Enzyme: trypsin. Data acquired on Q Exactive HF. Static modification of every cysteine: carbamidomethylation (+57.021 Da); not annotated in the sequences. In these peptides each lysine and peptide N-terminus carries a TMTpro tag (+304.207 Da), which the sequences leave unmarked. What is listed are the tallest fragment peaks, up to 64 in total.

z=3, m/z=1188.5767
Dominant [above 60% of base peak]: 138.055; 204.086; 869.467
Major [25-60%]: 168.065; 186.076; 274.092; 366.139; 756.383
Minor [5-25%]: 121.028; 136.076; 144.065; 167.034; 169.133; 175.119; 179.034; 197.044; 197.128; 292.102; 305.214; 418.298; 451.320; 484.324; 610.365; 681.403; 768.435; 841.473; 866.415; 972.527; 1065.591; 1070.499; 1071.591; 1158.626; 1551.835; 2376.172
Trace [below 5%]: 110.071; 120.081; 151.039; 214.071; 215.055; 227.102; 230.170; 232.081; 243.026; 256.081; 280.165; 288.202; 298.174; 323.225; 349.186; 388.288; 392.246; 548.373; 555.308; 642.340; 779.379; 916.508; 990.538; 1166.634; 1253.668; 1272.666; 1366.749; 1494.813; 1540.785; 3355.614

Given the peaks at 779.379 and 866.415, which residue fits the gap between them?
The gap comes to 87.036. The residue that fits is serine (S), residue mass 87.032.

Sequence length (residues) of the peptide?
The peptide has 31 residues.

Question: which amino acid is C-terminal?
R = arginine.

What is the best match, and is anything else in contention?
SYSNIPVTSLQGMNEGPNNSVGFSAGS[+79.9663]PVLR (0.99)

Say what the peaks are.
* 120.081 = immonium F
* 136.076 = immonium Y
* 175.119 = y1+
* 280.165 = int. PVT-H2O
* 288.202 = y2+
* 298.174 = int. PVT
* 305.214 = intact tag
* 392.246 = b1+
* 484.324 = y4+
* 555.308 = b2+
* 610.365 = y6-H3PO4+
* 642.340 = b3+
* 681.403 = y7-H3PO4+
* 756.383 = b4+
* 768.435 = y8-H3PO4+
* 779.379 = y7+
* 841.473 = a5+
* 866.415 = y8+
* 869.467 = b5+
* 972.527 = y10-H3PO4+
* 1065.591 = b7+
* 1070.499 = y10+
* 1071.591 = y11-H3PO4+
* 1158.626 = y12-H3PO4+
* 1166.634 = b8+
* 1253.668 = b9+
* 1272.666 = y13-H3PO4+
* 1366.749 = b10+
* 1494.813 = b11+
* 1540.785 = y16-H3PO4+
* 1551.835 = b12+

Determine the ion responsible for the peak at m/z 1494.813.
Identity of m/z 1494.813: b11+ - the first 11 residues (SYSNIPVTSLQ), charge 1+.